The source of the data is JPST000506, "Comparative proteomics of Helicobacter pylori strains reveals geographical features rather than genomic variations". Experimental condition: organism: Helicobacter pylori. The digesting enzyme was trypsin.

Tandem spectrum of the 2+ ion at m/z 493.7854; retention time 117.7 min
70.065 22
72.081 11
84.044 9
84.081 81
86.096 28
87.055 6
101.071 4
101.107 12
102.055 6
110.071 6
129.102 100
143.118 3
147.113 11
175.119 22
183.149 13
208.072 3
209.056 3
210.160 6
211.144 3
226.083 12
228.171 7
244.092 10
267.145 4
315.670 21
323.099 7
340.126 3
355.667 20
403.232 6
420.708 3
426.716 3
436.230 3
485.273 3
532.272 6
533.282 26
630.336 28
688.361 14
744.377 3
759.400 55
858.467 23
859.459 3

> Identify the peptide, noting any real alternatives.
KVAGVELDR (confidence 99%)

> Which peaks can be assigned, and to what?
immonium V = 72.081, immonium E-H2O = 84.044, immonium K-NH3 = 84.081, immonium L/I = 86.096, a1 = 101.107, immonium E = 102.055, y1 = 175.119, b2-H2O = 210.160, b2-NH3 = 211.144, b2 = 228.171, y3 = 403.232, parent-NH3^2+ = 485.273, y4 = 532.272, y6 = 688.361, y7 = 759.400, y8 = 858.467